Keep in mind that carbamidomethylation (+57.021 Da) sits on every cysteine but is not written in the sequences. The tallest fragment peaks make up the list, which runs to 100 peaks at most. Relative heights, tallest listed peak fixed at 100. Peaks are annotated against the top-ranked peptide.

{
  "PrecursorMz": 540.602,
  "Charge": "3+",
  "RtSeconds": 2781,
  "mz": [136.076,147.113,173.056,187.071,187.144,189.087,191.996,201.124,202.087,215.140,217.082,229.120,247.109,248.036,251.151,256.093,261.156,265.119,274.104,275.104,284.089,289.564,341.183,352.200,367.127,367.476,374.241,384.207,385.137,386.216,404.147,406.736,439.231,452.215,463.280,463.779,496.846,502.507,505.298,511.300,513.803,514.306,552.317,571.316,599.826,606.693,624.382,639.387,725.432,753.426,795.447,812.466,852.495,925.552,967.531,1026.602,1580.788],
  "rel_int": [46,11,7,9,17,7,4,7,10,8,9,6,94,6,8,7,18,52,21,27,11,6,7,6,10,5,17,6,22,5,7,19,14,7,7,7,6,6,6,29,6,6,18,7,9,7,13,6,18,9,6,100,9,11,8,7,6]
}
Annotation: 147.113: y1 +K, 261.156: y2 +N, 374.241: y3 +L, 511.300: y4 +H, 624.382: y5 +I, 725.432: y6 +T, 812.466: y7 +S, 406.736: y7++, 925.552: y8 +I, 463.280: y8++, 1026.602: y9 +T, 513.803: y9++, 571.316: y10++ +D, 599.826: y11++ +G, 275.104: b2-H2O, 404.147: b3-H2O, 265.119: a2, 173.056: GD internal, 187.071: EG internal, 187.144: TI-CO internal, 189.087: ST internal, 201.124: IS internal, 215.140: TI internal, 217.082: DT internal, 251.151: IH internal, 256.093: GDT-H2O internal, 274.104: GDT internal, 352.200: TIH internal, 439.231: STIH internal, 136.076: immonium Y, 463.779: y8++ iso1, 514.306: y9++ iso1
Suggested sequence: EYEGDTISTIHLNK
Chance of being right: 99%
PTMs: none; Formula: C70H110N18O26; Monoisotopic mass: 1618.7839 Da; Bonds covered: 11 of 13; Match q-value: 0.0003; Protein match: SNF2 helicase, putative (PBANKA_1123500, A0A509AM22); Protein positions: 1037-1050; Measured neutral mass: 1618.784 Da

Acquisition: Biological source: Plasmodium berghei ANKA. Sample details: strain: ANKA. Enzymatic digestion was performed using trypsin. These spectra were measured on Orbitrap Fusion Lumos.